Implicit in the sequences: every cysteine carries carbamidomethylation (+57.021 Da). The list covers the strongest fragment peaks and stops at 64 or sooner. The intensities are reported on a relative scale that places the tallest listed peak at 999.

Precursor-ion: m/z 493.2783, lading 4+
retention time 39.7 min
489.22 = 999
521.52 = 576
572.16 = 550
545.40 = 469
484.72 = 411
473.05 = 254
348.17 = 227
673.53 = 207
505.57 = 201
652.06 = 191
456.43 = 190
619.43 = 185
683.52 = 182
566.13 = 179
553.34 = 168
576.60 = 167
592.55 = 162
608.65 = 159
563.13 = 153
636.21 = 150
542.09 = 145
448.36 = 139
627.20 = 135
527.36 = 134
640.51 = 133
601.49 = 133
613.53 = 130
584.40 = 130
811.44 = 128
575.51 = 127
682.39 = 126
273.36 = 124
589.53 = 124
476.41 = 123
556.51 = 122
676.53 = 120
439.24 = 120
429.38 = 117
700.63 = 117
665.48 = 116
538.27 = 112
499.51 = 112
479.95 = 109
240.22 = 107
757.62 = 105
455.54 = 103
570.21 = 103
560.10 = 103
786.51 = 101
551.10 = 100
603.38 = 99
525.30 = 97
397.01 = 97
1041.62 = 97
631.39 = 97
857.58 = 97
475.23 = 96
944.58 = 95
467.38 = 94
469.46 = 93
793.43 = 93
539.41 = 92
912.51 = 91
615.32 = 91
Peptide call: QQSINKETPSALKPSITK
Reliability: 0.99
Could also be: none in contention
Molecular formula: C85H148N24O29
Theoretical neutral mass: 1969.0844 Da
Error: -0.2 ppm
Explained intensity: 42%
Backbone bonds with an ion: 8 of 17
Source protein: Ras/Rap GTPase-activating protein SynGAP isoform X1 (SYNGAP1, A0ABM5FCV5)
Neutral mass: 1969.084 Da
Order not shown by the fragments: Q1-I4, K6-T8, S10-A11, S15-K18
Peak annotations: b4-H2O 439.24, y4 448.36, y9(2+) 473.05, prec-H2O(4+) 489.22, y10(2+) 521.52, y5-H2O 527.36, y5 545.40, b5-H2O 553.34, y11(2+) or y16(3+) 572.16, y6 673.53, b6-NH3 682.39, y13(2+) 700.63, y14(2+) 757.62, y7 786.51, b7-NH3 811.44, y8 or y16(2+) 857.58, y9 944.58, y10 1041.62

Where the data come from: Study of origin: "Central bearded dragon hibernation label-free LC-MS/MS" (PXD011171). The biological source of the sample is Pogona vitticeps. The digest was prepared with trypsin. Note that the instrument was Orbitrap Fusion Lumos. Low-resolution MS/MS; allow 0.5 m/z on fragment masses.